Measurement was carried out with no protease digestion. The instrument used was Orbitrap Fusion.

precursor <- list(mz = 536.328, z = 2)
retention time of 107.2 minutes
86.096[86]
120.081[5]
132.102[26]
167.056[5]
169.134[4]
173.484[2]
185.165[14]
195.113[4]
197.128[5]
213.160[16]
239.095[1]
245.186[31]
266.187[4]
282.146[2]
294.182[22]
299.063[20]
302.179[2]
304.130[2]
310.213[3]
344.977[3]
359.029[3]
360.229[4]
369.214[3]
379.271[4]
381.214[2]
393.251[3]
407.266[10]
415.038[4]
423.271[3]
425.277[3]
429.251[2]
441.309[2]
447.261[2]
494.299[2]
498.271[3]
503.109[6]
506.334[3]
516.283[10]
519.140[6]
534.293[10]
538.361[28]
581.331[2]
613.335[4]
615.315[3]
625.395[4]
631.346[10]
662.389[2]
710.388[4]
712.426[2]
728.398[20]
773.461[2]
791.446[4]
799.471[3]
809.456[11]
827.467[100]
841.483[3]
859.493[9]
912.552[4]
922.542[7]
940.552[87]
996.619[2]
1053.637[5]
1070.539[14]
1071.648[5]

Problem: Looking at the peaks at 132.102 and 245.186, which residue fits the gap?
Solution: With a residue mass of 113.084, leucine or isoleucine (L/I) matches the gap of 113.084.

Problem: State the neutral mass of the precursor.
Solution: Neutral mass: 1070.641 Da; formula: (m/z − 1.00728) × 2.

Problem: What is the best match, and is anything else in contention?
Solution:
1. VLFSSPPVIL (confidence 0.99)

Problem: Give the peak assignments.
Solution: b8 at 827.467, b9 at 940.552, imm. L/I at 86.096, y2 at 245.186, y5 at 538.361, y1 at 132.102, internal PPV at 294.182, b7 at 728.398, b2 at 213.160, a2 at 185.165, b8-H2O at 809.456, internal PPVI at 407.266, b6 at 631.346, b5-H2O at 516.283, b5 at 534.293, y8 at 859.493, b9-H2O at 922.542, imm. F at 120.081, p at 1071.648, internal PV at 197.128, y6 at 625.395, b6-H2O at 613.335, internal PV-CO at 169.134, internal PP at 195.113, b3 at 360.229, b7-H2O at 710.388, a9 at 912.552, y8-H2O at 841.483, a8 at 799.471, internal PVI at 310.213, b4 at 447.261, internal SPPV at 381.214, y7 at 712.426, y4 at 441.309, b4-H2O at 429.251, internal SPP at 282.146

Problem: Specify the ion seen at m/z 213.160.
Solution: The peak at m/z 213.160 is b2: the first 2 residues (VL), charge 1+.